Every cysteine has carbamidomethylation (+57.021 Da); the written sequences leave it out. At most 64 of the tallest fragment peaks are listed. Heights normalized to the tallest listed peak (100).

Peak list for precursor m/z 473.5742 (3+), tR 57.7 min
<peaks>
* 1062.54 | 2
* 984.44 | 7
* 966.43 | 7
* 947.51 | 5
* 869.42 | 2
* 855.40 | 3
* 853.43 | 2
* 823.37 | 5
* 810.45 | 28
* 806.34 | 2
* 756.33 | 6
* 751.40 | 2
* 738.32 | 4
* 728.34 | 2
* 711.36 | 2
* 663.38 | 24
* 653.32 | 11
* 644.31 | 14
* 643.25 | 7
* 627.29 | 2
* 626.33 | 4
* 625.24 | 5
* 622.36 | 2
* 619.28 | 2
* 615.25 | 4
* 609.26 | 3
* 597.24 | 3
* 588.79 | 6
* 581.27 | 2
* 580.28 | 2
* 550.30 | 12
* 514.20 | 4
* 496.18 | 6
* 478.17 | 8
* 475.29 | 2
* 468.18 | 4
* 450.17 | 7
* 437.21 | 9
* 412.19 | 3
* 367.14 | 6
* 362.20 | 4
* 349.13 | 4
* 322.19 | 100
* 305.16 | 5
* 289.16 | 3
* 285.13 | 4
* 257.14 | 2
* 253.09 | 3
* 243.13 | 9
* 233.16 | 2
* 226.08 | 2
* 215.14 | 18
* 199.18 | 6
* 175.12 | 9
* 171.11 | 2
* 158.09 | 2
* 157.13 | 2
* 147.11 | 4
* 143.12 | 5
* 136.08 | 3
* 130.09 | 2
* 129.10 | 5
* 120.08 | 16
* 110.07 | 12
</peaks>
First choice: IENDHFLLDFR, 99%
Mods: none; Formula: C65H95N17O19; Monoisotopic mass: 1417.6990 Da; Precursor mass error: +1.2 ppm; Bonds covered: 10 of 10; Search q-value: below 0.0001; Source protein: L-seryl-tRNA(Sec) selenium transferase (selA, A0AA86APP0); Protein positions: 415-425; Organism: Sulfurospirillum multivorans
Ions assigned: 322.19 = y2, 810.45 = y6, 663.38 = y5, 215.14 = a2, 120.08 = imm(F), 644.31 = y10-H2O++, 550.30 = y4, 110.07 = imm(H), 653.32 = y10++, 175.12 = y1, 437.21 = y3, 243.13 = b2, 367.14 = internal-NDH, 496.18 = internal-ENDH, 756.33 = b6, 588.79 = y9++, 947.51 = y7, 305.16 = y2-NH3, 285.13 = internal-HF, 514.20 = internal-NDHF, 738.32 = b6-H2O, 253.09 = internal-DH, 609.26 = b5, 158.09 = y1-NH3, 581.27 = a5, 869.42 = b7, 580.28 = y9-NH3++, 728.34 = a6, 257.14 = internal-HF-CO, 1062.54 = y8

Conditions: Organisms in this study: Sulfurospirillum multivorans and Sulfurospirillum cavolei NBRC 109482. Protein digestion was performed with trypsin. Instrument: Orbitrap Fusion; fragmentation: HCD.